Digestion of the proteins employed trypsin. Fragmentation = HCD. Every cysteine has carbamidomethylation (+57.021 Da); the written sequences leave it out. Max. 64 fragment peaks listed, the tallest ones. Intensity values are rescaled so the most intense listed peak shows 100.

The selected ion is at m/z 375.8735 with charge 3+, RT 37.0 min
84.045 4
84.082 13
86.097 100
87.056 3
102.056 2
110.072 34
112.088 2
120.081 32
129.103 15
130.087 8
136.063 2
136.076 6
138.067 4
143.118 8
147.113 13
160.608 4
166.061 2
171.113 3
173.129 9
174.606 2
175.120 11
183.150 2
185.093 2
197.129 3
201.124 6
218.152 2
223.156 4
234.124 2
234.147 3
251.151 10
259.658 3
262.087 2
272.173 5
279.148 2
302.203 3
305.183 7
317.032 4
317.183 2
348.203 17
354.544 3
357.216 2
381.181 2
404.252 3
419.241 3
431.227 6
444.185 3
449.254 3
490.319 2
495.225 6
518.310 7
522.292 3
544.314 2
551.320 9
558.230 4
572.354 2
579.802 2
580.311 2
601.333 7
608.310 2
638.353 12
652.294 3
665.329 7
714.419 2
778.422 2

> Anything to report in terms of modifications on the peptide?
Yes. What should be reported: oxidation on M8.

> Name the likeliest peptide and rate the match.
PLHIGLNM(ox)SK, 99%

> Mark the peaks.
84.08 immonium K-NH3, 86.10 immonium L/I, 87.06 immonium N, 110.07 immonium H, 129.10 y1-H2O, 130.09 y1-NH3, 143.12 int. IG-CO, 147.11 y1, 171.11 int. IG, 174.61 b3^2, 183.15 a2, 223.16 int. LH-CO, 234.15 y2, 251.15 int. LH, 259.66 b5^2, 262.09 int. NM(ox), 317.18 y3-CH4SO, 348.20 b3, 354.54 prec-CH4SO^3, 381.18 y3, 431.23 y4-CH4SO, 495.23 y4, 518.31 b5, 544.31 y5-CH4SO, 601.33 y6-CH4SO, 608.31 y5, 665.33 y6, 714.42 y7-CH4SO, 778.42 y7

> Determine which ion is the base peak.
It is immonium L/I at m/z 86.097: the immonium ion of leucine or isoleucine.

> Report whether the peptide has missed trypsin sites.
No missed sites.

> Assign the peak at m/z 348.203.
What appears at m/z 348.203 is b3, namely the first 3 residues (PLH), charge 1+.